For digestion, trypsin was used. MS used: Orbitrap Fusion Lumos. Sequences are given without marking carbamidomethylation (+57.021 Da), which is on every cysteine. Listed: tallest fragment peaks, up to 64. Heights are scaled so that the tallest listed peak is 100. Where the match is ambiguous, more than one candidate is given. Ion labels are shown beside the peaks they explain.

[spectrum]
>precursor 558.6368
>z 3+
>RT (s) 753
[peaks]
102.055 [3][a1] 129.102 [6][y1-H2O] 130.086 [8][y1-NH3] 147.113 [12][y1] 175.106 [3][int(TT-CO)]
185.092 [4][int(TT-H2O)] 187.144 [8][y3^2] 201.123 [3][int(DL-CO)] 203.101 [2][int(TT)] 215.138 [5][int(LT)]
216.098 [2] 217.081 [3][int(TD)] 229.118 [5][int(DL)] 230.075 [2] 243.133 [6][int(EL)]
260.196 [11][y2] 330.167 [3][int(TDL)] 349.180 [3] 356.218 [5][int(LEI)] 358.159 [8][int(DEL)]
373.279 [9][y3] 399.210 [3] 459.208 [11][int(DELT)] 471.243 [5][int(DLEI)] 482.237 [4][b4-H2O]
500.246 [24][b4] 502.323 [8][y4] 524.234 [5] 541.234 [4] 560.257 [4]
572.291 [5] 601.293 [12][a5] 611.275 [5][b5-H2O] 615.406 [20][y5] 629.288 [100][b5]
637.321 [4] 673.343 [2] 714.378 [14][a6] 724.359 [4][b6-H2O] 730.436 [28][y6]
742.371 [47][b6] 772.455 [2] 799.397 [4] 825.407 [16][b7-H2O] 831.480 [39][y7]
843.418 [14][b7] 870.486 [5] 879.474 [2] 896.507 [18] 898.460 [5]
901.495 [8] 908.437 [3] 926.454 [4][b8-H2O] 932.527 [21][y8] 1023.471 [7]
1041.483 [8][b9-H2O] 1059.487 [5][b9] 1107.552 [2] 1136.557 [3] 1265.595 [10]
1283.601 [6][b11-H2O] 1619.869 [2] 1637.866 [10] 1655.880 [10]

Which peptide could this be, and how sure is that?
ERVDELTTDLEILK 99%